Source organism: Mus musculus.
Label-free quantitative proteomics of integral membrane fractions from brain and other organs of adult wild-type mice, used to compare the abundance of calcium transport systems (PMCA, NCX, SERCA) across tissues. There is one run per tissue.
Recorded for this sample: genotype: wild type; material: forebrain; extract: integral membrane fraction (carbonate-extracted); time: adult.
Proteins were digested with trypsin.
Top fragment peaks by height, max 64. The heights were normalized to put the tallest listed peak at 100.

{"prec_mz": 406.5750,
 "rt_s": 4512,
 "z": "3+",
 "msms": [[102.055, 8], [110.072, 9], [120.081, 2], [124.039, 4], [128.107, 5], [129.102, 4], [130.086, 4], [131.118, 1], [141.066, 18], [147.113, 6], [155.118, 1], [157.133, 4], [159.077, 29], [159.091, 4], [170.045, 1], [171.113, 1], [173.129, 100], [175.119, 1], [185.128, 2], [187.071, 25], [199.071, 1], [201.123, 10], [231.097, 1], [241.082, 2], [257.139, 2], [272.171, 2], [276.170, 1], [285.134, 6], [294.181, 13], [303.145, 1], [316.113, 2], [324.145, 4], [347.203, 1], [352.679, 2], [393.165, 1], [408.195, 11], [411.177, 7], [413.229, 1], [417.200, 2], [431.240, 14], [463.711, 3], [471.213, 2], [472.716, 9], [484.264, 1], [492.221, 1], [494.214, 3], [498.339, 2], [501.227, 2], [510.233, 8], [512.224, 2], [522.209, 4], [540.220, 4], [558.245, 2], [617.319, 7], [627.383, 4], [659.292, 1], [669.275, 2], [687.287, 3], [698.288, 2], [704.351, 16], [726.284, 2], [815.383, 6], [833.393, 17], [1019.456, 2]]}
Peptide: unknown
Neutral mass: 1216.703 Da